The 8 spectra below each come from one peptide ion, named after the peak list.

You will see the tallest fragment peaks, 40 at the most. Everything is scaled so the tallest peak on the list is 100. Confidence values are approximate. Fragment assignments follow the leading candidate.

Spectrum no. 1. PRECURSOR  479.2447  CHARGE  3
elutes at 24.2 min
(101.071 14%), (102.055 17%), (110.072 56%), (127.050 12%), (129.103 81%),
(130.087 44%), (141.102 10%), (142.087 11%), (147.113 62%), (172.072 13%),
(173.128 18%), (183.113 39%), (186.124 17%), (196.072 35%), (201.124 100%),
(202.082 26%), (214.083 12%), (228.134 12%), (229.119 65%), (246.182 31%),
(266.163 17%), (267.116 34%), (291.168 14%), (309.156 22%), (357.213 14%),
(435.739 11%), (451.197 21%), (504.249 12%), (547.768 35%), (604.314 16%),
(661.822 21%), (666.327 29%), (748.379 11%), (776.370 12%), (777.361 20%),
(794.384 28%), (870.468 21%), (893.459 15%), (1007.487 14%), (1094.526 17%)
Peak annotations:
147.113 y1 +K
291.168 y3 +GS
451.197 y4 +C[+57.0215]
666.327 y6 +SK
794.384 y7 +Q
893.459 y8 +V
1007.487 y9 +N
504.249 y9^2
1094.526 y10 +S
547.768 y10^2
604.314 y11^2 +L
661.822 y12^2 +D
229.119 b2 +LD
129.103 y1-H2O
130.087 y1-NH3
776.370 y7-H2O
777.361 y7-NH3
201.124 a2
202.082 SN internal
228.134 VQ internal
101.071 imm(Q)
Peptide matches:
#1 LDLSNVQSKC[+57.0215]GSK (confidence 99%)
Precursor error: -1.0 ppm; Matched intensity: 62%; Precursor neutral mass: 1434.712 Da

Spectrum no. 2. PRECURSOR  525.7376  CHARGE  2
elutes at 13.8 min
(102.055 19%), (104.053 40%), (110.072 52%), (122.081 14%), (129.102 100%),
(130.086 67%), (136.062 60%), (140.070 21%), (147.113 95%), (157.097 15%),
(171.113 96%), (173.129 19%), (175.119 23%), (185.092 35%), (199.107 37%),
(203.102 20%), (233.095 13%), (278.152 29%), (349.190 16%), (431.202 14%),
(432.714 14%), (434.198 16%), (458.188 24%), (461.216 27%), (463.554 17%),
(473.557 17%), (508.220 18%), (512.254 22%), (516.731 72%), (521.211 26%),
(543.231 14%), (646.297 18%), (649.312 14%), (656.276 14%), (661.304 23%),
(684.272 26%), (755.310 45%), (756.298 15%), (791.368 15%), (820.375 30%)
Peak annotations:
147.113 y1 +K
278.152 y2 +M
349.190 y3 +A
512.254 y4 +Y
649.312 y5 +H
820.375 y7 +GN
461.216 y8^2 +T
129.102 y1-H2O
130.086 y1-NH3
521.211 b5-H2O
684.272 b6-H2O
755.310 b7-H2O
756.298 b7-NH3
102.055 a1
203.102 a2
516.731 prec-H2O^2
104.053 imm(M)
110.072 imm(H)
Peptide matches:
#1 ETGNHYAMK (confidence 99%)
Precursor error: +0.6 ppm; Matched intensity: 57%; Precursor neutral mass: 1049.461 Da

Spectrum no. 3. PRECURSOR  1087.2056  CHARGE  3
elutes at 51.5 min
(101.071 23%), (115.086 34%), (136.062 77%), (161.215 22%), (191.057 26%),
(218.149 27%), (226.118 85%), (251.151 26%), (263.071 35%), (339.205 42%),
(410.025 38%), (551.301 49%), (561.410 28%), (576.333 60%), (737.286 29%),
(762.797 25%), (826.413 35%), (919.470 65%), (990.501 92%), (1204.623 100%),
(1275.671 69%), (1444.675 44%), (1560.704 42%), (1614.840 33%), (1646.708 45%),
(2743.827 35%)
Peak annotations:
218.149 y2 +AK
576.333 y6
919.470 y9 +DEV
990.501 y10 +A
1204.623 y12 +TL
1275.671 y13 +A
251.151 b2 +HL
551.301 b5 +SNV
826.413 b8 +SST
1444.675 b14
1646.708 b16 +DS
226.118 PQ internal
263.071 DM[+15.9949] internal
101.071 imm(Q)
Peptide matches:
#1 HLSNVSSTGSIDM[+15.9949]VDSPQLATLADEVSASLAK (confidence 90%)
Precursor error: +0.7 ppm; Matched intensity: 64%; Precursor neutral mass: 3258.595 Da

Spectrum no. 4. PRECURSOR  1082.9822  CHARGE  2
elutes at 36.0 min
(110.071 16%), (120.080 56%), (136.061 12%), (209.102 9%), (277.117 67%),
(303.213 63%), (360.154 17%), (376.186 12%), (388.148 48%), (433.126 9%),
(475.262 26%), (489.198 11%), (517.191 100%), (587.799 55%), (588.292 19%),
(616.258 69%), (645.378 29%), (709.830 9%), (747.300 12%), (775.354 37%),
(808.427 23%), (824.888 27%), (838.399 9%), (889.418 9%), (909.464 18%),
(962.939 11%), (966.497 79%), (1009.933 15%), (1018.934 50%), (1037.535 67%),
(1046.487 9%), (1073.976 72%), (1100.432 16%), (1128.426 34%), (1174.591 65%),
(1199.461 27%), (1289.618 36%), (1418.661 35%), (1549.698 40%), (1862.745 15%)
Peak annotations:
303.213 y2 +RK
475.262 y4 +GD
808.427 y7 +YGL
966.497 y9 +GT
1037.535 y10 +A
1174.591 y11 +H
587.799 y11^2
1289.618 y12 +D
1418.661 y13 +E
709.830 y13^2
1549.698 y14 +M
775.354 y14^2
824.888 y15^2 +V
962.939 y17^2 +FE
388.148 b3 +[-17.0265]-QEF
517.191 b4 +E
616.258 b5 +V
747.300 b6 +M
1128.426 b9 +EDH
1199.461 b10 +A
1862.745 b17
1009.933 b18^2 +R
360.154 a3
489.198 a4
1100.432 a9
1073.976 prec-H2O^2
209.102 HA internal
277.117 EF internal
376.186 FEV internal
110.071 imm(H)
120.080 imm(F)
Peptide matches:
#1 [-17.0265]-QEFEVMEDHAGTYGLGDRK (confidence 99%)
Precursor error: -1.5 ppm; Matched intensity: 88%; Precursor neutral mass: 2163.950 Da

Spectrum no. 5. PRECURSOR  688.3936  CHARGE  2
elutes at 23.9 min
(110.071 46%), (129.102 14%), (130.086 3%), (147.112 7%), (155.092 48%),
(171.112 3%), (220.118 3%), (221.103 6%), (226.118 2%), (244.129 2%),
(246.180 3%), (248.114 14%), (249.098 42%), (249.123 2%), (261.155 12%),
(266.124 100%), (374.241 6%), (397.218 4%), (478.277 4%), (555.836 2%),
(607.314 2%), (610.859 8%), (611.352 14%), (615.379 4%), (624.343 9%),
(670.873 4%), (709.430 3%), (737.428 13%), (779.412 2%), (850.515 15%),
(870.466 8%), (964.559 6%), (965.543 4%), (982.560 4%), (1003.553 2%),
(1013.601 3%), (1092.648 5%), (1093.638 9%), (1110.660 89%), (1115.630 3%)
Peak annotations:
147.112 y1 +K
261.155 y2 +N
374.241 y3 +I
615.379 y5 +QI
1013.601 y10
1110.660 y11 +P
555.836 y11^2
266.124 b2 +HQ
1115.630 b11
129.102 y1-H2O
130.086 y1-NH3
244.129 y2-NH3
1093.638 y11-NH3
611.352 y12-NH3^2
248.114 b2-H2O
249.098 b2-NH3
226.118 QP internal
397.218 PGGGK internal
110.071 imm(H)
Peptide matches:
#1 HQPGGGKVQIINK (confidence 99%)
Precursor error: -0.4 ppm; Matched intensity: 71%; Precursor neutral mass: 1374.773 Da

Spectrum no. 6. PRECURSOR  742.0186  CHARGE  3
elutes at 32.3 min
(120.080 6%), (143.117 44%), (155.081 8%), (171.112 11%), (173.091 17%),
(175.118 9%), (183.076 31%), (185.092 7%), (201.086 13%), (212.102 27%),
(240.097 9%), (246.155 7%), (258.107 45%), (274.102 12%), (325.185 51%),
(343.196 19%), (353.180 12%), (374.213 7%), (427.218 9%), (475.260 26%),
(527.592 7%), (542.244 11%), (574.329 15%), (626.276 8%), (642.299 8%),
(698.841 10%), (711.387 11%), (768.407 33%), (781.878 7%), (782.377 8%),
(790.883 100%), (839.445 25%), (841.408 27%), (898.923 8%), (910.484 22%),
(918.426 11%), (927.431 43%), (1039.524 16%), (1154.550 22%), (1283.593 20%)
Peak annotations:
175.118 y1 +R
246.155 y2 +A
374.213 y3 +Q
475.260 y4 +T
574.329 y5 +V
711.387 y6 +H
768.407 y7 +G
839.445 y8 +A
910.484 y9 +A
1039.524 y10 +E
1154.550 y11 +D
1283.593 y12 +E
642.299 y12^2
698.841 y13^2 +L
790.883 y15^2 +PS
841.408 y16^2 +T
898.923 y17^2 +D
927.431 y18^2 +G
201.086 b2 +EA
258.107 b3 +G
781.878 y15-H2O^2
782.377 y15-NH3^2
918.426 y18-H2O^2
183.076 b2-H2O
240.097 b3-H2O
353.180 b4-H2O
626.276 b7-H2O
173.091 a2
143.117 GI-CO internal
171.112 GI internal
185.092 PS internal
274.102 GDT internal
427.218 PSLE internal
542.244 PSLED internal
Peptide matches:
#1 EAGIGDTPSLEDEAAGHVTQAR (confidence 99%)
Precursor error: -2.9 ppm; Matched intensity: 85%; Precursor neutral mass: 2223.034 Da

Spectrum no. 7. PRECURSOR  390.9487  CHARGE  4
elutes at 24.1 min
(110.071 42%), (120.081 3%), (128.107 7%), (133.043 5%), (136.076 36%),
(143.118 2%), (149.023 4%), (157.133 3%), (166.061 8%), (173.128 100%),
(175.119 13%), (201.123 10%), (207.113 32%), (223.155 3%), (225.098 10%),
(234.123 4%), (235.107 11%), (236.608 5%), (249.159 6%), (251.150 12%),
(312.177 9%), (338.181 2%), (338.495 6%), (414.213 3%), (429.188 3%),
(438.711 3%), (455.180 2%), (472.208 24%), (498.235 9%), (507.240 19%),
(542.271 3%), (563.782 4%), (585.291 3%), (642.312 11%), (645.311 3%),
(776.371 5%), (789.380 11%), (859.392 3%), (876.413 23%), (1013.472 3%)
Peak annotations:
175.119 y1 +R
312.177 y2 +H
472.208 y3 +C[+57.0215]
236.608 y3^2
585.291 y4 +I
642.312 y5 +G
789.380 y6 +F
876.413 y7 +S
438.711 y7^2
1013.472 y8 +H
507.240 y8^2
338.495 y8^3
563.782 y9^2 +I
645.311 y10^2 +Y
201.123 b2 +SL
455.180 y3-NH3
859.392 y7-NH3
498.235 y8-H2O^2
173.128 a2
207.113 AY-CO internal
223.155 IH-CO internal
225.098 HS internal
235.107 AY internal
251.150 IH internal
338.181 IHS internal
414.213 YIH internal
429.188 HSFG internal
110.071 imm(H)
120.081 imm(F)
133.043 imm(C(cam))
136.076 imm(Y)
Peptide matches:
#1 SLAYIHSFGIC[+57.0215]HR (confidence 99%)
Precursor error: -0.7 ppm; Matched intensity: 91%; Precursor neutral mass: 1559.766 Da

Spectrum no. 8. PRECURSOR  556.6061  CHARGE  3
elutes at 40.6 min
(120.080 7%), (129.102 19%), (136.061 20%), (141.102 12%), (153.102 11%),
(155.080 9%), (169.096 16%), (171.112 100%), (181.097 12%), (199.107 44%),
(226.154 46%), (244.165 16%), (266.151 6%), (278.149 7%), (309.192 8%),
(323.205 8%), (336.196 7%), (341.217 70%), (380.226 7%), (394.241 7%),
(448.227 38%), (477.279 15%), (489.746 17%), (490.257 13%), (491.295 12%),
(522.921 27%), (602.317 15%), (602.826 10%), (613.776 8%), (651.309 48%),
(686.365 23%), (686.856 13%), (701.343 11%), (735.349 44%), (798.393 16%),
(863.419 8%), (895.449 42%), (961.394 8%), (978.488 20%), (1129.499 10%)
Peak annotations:
244.165 y2 +PK
341.217 y3 +P
171.112 y3^2
701.343 y7
798.393 y8 +P
895.449 y9 +P
448.227 y9^2
651.309 y12^2 +PKT[+79.9663]
735.349 y14^2 +PA
522.921 y15^3 +P
199.107 b2 +TP
129.102 y1-H2O
226.154 y2-H2O
323.205 y3-H2O
978.488 y10-H3PO4
489.746 y10-H3PO4^2
602.317 y12-H3PO4^2
686.365 y14-H3PO4^2
181.097 b2-H2O
278.149 b3-H2O
141.102 PA-CO internal
169.096 PA internal
266.151 PPA internal
394.241 PAPK internal
491.295 PPAPK internal
Peptide matches:
#1 TPPAPKT[+79.9663]PPSSGEPPK (confidence 99%)
Precursor error: -0.2 ppm; Matched intensity: 81%; Precursor neutral mass: 1666.796 Da

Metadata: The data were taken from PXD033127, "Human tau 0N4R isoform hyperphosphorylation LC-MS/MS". Material from Homo sapiens was analysed. The digest was prepared with trypsin. What were the spectra measured on? Q Exactive.